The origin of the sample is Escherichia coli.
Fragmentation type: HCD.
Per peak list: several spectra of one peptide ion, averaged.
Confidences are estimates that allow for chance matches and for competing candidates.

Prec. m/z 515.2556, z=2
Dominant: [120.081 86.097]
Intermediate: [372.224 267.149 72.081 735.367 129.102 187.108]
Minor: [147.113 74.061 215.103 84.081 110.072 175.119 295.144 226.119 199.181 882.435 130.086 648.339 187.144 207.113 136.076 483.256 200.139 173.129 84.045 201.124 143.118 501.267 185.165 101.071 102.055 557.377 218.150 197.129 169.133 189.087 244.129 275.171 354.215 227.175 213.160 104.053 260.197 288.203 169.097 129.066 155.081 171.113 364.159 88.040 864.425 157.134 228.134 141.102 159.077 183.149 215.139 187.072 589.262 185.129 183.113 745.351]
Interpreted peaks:
m/z 147.113: y1
m/z 218.150: y2
m/z 275.171: y3
m/z 372.224: y4
m/z 501.267: y5
m/z 648.339: y6
m/z 735.367: y7
m/z 882.435: y8
m/z 295.144: b2
m/z 129.102: y1-18
m/z 130.086: y1-17
m/z 200.139: y2-18
m/z 201.124: y2-17
m/z 354.215: y4-18
m/z 483.256: y5-18
m/z 864.425: y8-18
m/z 267.149: a2
m/z 101.071: int(GA-28)
m/z 129.066: int(GA)
m/z 155.081: int(PG)
m/z 226.119: int(PGA)
m/z 84.045: imm. E-18
m/z 84.081: imm. K-17
m/z 102.055: imm. E
m/z 120.081: imm. F
Peptide call: FFSFEPGAK, very strong
Mods: none
Elemental formula: C51H68N10O13
Monoisotopic mass: 1028.4967 Da
Bonds covered: 8 of 8
Taxon: Escherichia coli
Order not fixed by the main ion series: none